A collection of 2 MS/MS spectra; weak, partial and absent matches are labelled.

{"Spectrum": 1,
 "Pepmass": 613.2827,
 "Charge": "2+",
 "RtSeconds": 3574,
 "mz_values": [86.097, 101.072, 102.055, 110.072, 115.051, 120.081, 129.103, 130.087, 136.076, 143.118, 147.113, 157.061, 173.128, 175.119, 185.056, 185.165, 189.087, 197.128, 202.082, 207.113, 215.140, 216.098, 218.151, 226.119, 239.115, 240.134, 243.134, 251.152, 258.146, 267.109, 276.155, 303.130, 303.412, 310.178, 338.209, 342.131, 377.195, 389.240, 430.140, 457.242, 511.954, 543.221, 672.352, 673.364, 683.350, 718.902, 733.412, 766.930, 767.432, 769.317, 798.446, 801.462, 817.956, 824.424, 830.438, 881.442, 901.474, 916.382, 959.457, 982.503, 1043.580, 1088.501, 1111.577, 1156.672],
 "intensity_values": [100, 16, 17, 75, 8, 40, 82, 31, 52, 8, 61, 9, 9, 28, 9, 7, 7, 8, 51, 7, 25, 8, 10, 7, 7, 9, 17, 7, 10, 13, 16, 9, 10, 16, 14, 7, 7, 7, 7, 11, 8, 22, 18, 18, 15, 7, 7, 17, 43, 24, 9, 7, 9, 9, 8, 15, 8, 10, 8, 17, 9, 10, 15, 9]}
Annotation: y1 +K (147.113) | y2 +Y (310.178) | y3 +F (457.242) | y5 +PE (683.350) | y7 +M[+31.9898]L (959.457) | y8 +E (1088.501) | b2 +HE (267.109) | b3 +M[+31.9898] (430.140) | b4 +L (543.221) | b6 +PE (769.317) | b7 +F (916.382) | y1-H2O (129.103) | y1-NH3 (130.087) | a2 (239.115) | immonium L/I (86.097) | immonium E (102.055) | immonium H (110.072) | immonium F (120.081) | immonium Y (136.076)
Proposed sequence: HEM[+31.9898]LPEFYK [0.90]
Mods: dioxidation on M3

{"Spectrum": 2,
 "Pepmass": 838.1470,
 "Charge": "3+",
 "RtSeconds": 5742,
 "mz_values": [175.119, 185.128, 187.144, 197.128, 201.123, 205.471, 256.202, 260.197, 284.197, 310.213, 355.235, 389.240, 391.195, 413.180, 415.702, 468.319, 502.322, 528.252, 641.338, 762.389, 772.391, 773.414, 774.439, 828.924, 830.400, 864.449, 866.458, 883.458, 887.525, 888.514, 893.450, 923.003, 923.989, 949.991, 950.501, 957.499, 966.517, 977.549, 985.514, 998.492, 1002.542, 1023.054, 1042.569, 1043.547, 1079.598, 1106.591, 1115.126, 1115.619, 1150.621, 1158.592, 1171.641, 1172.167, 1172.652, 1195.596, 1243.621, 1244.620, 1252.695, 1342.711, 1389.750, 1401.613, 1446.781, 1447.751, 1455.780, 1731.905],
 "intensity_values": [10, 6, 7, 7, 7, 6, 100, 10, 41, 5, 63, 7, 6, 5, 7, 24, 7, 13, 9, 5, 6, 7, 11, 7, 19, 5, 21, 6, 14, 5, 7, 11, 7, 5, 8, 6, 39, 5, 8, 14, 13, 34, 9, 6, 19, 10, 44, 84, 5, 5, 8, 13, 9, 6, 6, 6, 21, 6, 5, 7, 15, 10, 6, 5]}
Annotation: y2 +LK (260.197) | y3 +E (389.240) | y4 +L (502.322) | y7 +SGQ (774.439) | y8 +L (887.525) | y9 +D (1002.542) | y10 +I (1115.619) | y11 +H (1252.695) | y12 +H (1389.750) | y13 +G (1446.781) | y14^2+ +V (773.414) | y16 +GE (1731.905) | y16^2+ (866.458) | y17^2+ +L (923.003) | y18^2+ +S (966.517) | y19^2+ +L (1023.054) | y20^2+ +L (1079.598) | y21^2+ +A (1115.126) | y22^2+ +L (1171.641) | b2 +[+57.0215]-LL (284.197) | b3 +A (355.235) | b4 +L (468.319) | y9-NH3 (985.514) | y18-H2O^2+ (957.499) | y21-NH3^2+ (1106.591) | a2 (256.202) | int. LA (185.128) | int. LS (201.123)
Proposed sequence: [+57.0215]-LLALLSLGEVGHHIDLSGQLELK [0.70]; else another sequence or form [0.30]

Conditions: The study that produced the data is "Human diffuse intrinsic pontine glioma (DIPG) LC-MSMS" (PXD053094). Species of origin: Homo sapiens. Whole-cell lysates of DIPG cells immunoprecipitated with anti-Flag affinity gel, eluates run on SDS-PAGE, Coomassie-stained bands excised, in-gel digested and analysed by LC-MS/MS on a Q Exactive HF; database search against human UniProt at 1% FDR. Sample details: material: anti-Flag immunoprecipitate from whole-cell lysate; extract: Flag affinity pull-down, SDS-PAGE gel bands. Digestion of the proteins employed trypsin. Acquired on Q Exactive HF with HCD.